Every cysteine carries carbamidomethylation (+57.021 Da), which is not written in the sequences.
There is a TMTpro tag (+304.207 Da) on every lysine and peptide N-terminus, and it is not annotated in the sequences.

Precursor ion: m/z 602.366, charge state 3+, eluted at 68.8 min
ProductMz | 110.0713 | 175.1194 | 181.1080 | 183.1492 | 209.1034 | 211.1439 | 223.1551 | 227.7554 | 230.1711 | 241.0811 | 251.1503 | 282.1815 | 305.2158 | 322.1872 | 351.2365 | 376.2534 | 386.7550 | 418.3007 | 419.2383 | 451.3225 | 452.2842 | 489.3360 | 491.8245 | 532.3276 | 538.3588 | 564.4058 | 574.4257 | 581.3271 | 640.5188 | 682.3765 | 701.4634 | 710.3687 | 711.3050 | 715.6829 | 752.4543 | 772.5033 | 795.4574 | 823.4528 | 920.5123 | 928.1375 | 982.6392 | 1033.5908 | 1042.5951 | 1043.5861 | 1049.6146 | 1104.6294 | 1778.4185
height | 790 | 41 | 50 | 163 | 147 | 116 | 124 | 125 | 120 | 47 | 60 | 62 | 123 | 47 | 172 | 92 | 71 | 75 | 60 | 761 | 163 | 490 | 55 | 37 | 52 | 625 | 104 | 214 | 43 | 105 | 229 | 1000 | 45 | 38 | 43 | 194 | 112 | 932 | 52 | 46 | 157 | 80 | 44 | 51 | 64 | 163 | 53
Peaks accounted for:
y(1) 451.3225
y(2) 564.4058
y(3) 701.4634
y(3)^2 351.2365
y(4) 772.5033
y(4)^2 386.7550
y(6) 982.6392
y(6)^2 491.8245
b(1) 452.2842
b(2) 581.3271
b(3) 710.3687
b(4) 823.4528
b(5) 920.5123
b(6) 1033.5908
b(7) 1104.6294
a(3) 682.3765
a(4) 795.4574
internal AH-28 181.1080
internal IP-28 183.1492
internal AH 209.1034
internal IP 211.1439
internal HI-28 223.1551
internal HI 251.1503
internal PIA 282.1815
internal IAH 322.1872
internal PIAH 419.2383
internal PIAHI 532.3276
immonium H 110.0713
whole tag 305.2158
Possible identities:
#1 FEEIPIAHIK | 0.99
PTMs: only the fixed ones; Explained intensity: 81%; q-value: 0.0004; Source protein: Small ribosomal subunit protein uS11m (MRPS11, P82912); Protein's organism: Homo sapiens; Observed mass: 1804.076 Da; Order not fixed by the main ion series: none

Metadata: The sample is from Homo sapiens. Sample conditions: material: cells. Enzymatic digestion was performed using trypsin. The peptide ions were fragmented by HCD.